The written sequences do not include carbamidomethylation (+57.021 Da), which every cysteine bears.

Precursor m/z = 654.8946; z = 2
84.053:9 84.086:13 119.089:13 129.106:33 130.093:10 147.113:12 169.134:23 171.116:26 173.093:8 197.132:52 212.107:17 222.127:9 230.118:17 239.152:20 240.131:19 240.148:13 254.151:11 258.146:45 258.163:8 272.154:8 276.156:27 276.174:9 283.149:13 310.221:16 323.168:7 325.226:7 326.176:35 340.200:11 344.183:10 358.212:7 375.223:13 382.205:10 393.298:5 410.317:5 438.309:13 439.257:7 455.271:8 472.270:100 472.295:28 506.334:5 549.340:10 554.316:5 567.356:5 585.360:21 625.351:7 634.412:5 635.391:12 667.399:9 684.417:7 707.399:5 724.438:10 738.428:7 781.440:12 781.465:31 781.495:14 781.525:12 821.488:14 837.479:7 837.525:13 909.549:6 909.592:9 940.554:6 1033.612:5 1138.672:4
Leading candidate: VATQKPVIPVEK 99%
PTMs: none; Chemical formula: C60H105N15O17; Theoretical neutral mass: 1307.7813 Da; Precursor mass error: -5.1 ppm; Matched intensity: 42%; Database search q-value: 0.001; Neutral mass: 1307.775 Da; Residues whose order the peaks leave open: V1-A2, T3-Q4
Peak annotations: 472.27: y_4; 258.15: y_2-H2O; 276.16: y_2; 171.12: b_2; 585.36: y_5; 781.50: y_7; 375.22: y_3; 438.31: KPVI internal; 837.53: b_8; 147.11: y_1; 340.20: TQK-H2O internal; 254.15: b_3-H2O; 382.21: b_4-H2O; 724.44: b_7; 909.59: y_8; 667.40: y_6-NH3; 439.26: IPVE internal; 325.23: KPV internal; 358.21: TQK internal; 684.42: y_6; 506.33: PVIPV internal; 567.36: y_5-H2O; 707.40: b_7-NH3; 1138.67: y_10

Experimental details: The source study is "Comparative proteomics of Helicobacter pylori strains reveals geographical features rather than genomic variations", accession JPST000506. Experimental condition: organism: Helicobacter pylori. Digestion: trypsin.